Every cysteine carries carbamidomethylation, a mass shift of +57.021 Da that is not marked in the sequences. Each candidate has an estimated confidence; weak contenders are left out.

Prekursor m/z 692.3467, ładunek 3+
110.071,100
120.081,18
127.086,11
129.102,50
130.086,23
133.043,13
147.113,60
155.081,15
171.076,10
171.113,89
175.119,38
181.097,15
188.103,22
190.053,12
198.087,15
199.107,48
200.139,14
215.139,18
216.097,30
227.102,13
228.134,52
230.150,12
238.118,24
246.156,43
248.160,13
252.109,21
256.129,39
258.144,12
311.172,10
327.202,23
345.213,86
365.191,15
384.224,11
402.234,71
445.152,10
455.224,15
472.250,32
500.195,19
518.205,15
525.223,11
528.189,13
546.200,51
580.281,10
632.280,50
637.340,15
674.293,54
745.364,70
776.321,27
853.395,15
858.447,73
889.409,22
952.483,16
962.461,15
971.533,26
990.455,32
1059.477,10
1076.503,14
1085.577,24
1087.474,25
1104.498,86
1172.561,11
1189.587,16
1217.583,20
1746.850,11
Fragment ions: 110.071 immonium H, 133.043 immonium C(cam), 175.119 y1, 188.103 y3++, 198.087 b2-H2O, 199.107 internal PE-CO, 200.139 internal NI-CO, 215.139 internal TL, 216.097 b2, 227.102 internal PE, 228.134 internal NI, 246.156 y2, 252.109 internal HN, 311.172 b3-H2O, 365.191 internal LHN, 455.224 y4-NH3, 472.250 y4, 525.223 internal HNIC, 580.281 b5, 632.280 y5, 745.364 y6, 853.395 b7, 858.447 y7, 962.461 a8, 971.533 y8, 990.455 b8, 1076.503 a9, 1085.577 y9, 1087.474 b9-NH3, 1104.498 b9, 1189.587 a10, 1217.583 b10, 1746.850 y14
Shortlist:
* NTLHNICHNILLCPEAR [99%]
Theoretical neutral mass: 2074.0200 Da
Error: -0.9 ppm
Bonds covered: 13 of 16
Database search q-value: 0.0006
Neutral mass: 2074.018 Da

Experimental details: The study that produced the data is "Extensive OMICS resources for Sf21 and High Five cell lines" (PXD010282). The study's record names Spodoptera frugiperda and Trichoplusia ni. Experimental condition: strain: Sf21; material: cells; extract: tryptic peptides, high pH reversed-phase prefractionated; method: MaxQuant Andromeda peak list, HCD FTMS. The proteins underwent trypsin digestion. The software merged each recognised isotope cluster into one peak at charge 1.